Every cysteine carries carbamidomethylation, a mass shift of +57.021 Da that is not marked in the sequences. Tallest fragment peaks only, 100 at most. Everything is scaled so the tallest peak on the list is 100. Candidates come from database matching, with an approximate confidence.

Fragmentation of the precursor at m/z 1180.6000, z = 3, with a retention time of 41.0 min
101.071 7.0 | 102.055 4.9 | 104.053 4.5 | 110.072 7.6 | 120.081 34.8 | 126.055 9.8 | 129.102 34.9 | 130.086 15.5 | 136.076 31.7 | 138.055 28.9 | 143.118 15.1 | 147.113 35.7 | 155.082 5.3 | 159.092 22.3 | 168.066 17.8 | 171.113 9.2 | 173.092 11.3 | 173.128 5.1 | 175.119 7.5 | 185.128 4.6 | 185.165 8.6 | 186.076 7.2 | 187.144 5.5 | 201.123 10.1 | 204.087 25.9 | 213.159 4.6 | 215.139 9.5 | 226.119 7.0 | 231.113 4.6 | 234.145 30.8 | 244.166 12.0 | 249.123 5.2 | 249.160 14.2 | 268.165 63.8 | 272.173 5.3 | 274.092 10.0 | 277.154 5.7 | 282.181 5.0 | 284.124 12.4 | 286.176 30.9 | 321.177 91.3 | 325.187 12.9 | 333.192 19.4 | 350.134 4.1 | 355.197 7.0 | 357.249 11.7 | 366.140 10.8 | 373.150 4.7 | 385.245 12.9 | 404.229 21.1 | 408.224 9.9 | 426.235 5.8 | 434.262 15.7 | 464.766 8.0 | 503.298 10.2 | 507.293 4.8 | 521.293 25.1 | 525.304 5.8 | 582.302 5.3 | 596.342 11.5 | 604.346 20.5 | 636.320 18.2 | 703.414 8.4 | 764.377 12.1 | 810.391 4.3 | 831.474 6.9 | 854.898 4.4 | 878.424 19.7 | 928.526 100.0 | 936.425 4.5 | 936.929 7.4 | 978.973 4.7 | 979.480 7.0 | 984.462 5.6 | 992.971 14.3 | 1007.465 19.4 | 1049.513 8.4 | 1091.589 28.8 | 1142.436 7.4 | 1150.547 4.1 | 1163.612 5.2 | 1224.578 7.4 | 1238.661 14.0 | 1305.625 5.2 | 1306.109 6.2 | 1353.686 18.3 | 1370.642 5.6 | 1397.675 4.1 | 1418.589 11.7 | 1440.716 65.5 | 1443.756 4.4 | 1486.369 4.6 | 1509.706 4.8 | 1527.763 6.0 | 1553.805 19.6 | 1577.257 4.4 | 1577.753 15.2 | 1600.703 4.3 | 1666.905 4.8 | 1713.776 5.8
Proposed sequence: FPPSSEELQANKATLVCLISDFYPGAVTVAWK at M+1
P(correct): 0.40
Could also be: FPPSSEELQAN[Deamidated]KATLVCLISDFYPGAVTVAWK - 0.25; FPPSSEELQ[Deamidated]ANKATLVCLISDFYPGAVTVAWK - 0.20
Neutral mass: 3538.778 Da (M+1 peak)
Assignments (first sequence): Q immonium at 101.071 | E immonium at 102.055 | F immonium at 120.081 | y_1-18 at 129.102 | y_1-17 at 130.086 | Y immonium at 136.076 | y_1 at 147.113 | W immonium at 159.092 | PGA internal at 226.119 | ATL-18 internal at 268.165 | ATL internal at 286.176 | PGAV internal at 325.187 | y_2 at 333.192 | SDF internal at 350.134 | ATLV internal at 385.245 | y_3 at 404.229 | PGAVT internal at 426.235 | y_9(2+) at 464.766 | y_4 at 503.298 | PGAVTV internal at 525.304 | y_5 at 604.346 | y_6 at 703.414 | y_8 at 831.474 | y_9 at 928.526 | y_10 at 1091.589 | y_11 at 1238.661 | y_12 at 1353.686 | y_13 at 1440.716 | y_14 at 1553.805

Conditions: Material from Homo sapiens was analysed. The sample: material: blood plasma; clinical group: obesity; extract: undepleted plasma digest. Fragmentation was carried out by HCD.